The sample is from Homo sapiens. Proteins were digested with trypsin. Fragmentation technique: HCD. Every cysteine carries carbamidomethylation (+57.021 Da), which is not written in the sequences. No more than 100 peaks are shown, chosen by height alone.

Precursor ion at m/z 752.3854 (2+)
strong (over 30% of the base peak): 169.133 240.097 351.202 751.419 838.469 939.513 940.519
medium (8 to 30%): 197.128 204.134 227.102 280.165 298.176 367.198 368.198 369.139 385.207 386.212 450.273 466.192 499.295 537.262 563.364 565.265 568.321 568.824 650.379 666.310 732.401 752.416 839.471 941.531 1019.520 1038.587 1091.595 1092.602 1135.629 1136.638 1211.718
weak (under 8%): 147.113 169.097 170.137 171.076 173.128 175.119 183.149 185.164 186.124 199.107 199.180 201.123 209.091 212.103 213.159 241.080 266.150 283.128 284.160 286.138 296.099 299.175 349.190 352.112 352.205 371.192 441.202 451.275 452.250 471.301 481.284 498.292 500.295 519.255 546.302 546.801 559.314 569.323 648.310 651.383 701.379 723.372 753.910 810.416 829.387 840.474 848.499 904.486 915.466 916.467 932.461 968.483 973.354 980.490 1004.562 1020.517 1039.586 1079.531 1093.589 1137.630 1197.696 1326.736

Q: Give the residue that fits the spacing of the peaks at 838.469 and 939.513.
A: The gap amounts to 101.044; the matching residue is threonine (T) at residue mass 101.048.

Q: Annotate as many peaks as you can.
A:
147.113 → y1
204.134 → y2
351.202 → y3
450.273 → y4
563.364 → y5
650.379 → y6
838.469 → y8
939.513 → y9
1038.587 → y10
1135.629 → y11
568.321 → y11^2+
240.097 → b2
369.139 → b3
466.192 → b4
565.265 → b5
666.310 → b6
186.124 → y2-18
559.314 → y11-18^2+
352.112 → b3-17
648.310 → b6-18
212.103 → a2
537.262 → a5
169.133 → internal-PV-28
173.128 → internal-VT-28
185.164 → internal-LV-28
197.128 → internal-PV
199.107 → internal-EP-28
201.123 → internal-VT
209.091 → internal-EP-18
213.159 → internal-LV
227.102 → internal-EP
280.165 → internal-PVT-18
298.176 → internal-PVT
385.207 → internal-PVTS
170.137 → internal-PV-28 13C
352.205 → y3 13C
451.275 → y4 13C
568.824 → y11^2+ 13C
569.323 → y11^2+ 13C2
651.383 → y6 13C
839.471 → y8 13C
840.474 → y8 13C2
940.519 → y9 13C
1039.586 → y10 13C
1136.638 → y11 13C

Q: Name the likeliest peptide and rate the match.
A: [-17.0265]-QQEPVTSTSLVFGK, probability 0.99

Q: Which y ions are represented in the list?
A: y1, y2, y3, y4, y5, y6, y8, y9, y10 and y11.

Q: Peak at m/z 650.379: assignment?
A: The ion at m/z 650.379 is y6, corresponding to the last 6 residues (SLVFGK), charge 1+.

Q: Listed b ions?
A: b2, b3, b4, b5 and b6.